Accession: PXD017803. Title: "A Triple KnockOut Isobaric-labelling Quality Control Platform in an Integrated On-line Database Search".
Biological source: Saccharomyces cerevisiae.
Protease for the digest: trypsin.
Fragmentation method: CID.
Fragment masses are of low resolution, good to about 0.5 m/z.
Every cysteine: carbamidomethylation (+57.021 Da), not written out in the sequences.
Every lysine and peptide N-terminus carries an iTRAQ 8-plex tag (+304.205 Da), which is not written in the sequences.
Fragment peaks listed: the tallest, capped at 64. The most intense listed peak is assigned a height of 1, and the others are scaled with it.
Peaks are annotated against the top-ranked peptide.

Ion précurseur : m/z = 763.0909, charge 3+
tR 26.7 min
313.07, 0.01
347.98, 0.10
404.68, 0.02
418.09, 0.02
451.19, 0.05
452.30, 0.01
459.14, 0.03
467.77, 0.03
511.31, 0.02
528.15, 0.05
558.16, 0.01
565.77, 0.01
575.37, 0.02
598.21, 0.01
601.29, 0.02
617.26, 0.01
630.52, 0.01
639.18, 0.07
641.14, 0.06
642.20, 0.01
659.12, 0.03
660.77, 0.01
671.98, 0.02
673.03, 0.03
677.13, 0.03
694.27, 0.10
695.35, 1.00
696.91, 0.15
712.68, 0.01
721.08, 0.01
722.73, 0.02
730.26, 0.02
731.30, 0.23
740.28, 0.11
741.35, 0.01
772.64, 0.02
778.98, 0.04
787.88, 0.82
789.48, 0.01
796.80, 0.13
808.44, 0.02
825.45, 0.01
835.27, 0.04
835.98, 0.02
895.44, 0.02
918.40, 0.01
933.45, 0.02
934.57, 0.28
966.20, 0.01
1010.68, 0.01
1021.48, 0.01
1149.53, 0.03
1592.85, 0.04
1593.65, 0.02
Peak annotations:
695.35  y3
787.88  b12-18^2+
934.57  b6 or y14-18^2+
731.30  b11-18^2+
696.91  b10^2+
796.80  b12^2+
740.28  b11^2+
347.98  y3^2+
639.18  b9^2+
451.19  y1
1592.85  b12
467.77  b6^2+
1149.53  b8
511.31  b7^2+
575.37  b8^2+
895.44  y5
1593.65  b12 13C
1021.48  b7
452.30  y1 13C
Top hit: PAQAYVSQQDSLPFK
Assignment confidence: confident, 99%
Elemental formula: C90[13C]14H163N25[15N]2O30; Precursor error: +1.7 ppm; Matched intensity: 80%; Backbone bonds with an ion: 8 of 14; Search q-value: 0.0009; Organism: Saccharomyces cerevisiae